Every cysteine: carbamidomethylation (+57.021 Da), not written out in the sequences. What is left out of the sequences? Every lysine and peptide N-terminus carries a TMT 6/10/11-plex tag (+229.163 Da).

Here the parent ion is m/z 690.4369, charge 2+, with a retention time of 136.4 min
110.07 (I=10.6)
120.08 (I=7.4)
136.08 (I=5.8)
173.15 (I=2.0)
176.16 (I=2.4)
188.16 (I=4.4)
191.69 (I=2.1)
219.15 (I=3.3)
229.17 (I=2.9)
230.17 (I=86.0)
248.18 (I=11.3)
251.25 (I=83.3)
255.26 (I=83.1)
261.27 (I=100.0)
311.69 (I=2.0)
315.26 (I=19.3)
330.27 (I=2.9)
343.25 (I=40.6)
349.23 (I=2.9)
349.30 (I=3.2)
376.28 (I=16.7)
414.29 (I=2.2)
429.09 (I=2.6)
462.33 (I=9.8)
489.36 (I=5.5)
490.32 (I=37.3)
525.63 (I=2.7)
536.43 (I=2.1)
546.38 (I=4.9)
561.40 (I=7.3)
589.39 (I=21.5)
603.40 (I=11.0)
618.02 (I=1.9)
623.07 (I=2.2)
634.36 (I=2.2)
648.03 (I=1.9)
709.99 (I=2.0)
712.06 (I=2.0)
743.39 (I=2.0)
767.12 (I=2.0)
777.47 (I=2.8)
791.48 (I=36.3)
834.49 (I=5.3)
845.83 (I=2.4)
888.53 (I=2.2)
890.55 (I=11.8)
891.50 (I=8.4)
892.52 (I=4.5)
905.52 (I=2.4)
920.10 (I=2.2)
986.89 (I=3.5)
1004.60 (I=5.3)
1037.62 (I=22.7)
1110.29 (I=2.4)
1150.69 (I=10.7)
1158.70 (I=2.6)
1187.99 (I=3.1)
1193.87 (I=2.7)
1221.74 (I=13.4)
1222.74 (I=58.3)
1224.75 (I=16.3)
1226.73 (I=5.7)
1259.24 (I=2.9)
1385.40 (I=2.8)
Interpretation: LFVTSGGLK
Conf.: 0.99
Formula: C59[13C]8H112N12[15N]2O16
Calculated monoisotopic mass: 1378.8590 Da
Bond coverage: 7 of 8
From protein: Sperm-associated antigen 6 (MGAL_10B072896, A0A8B6GL71)
Position in protein: 449-457
Explained peaks: 120.08 (imm. F), 230.17 (intact tag), 315.26 (a1), 343.25 (b1), 376.28 (y1), 462.33 (a2), 489.36 (y2), 490.32 (b2), 546.38 (y3), 561.40 (a3), 589.39 (b3), 603.40 (y4), 777.47 (b5), 791.48 (y6), 834.49 (b6), 890.55 (y7), 1004.60 (b8), 1037.62 (y8)

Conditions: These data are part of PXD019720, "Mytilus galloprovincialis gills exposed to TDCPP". The sample was obtained from Mytilus galloprovincialis. The peptides result from digestion with trypsin. Measured on LTQ Orbitrap Elite.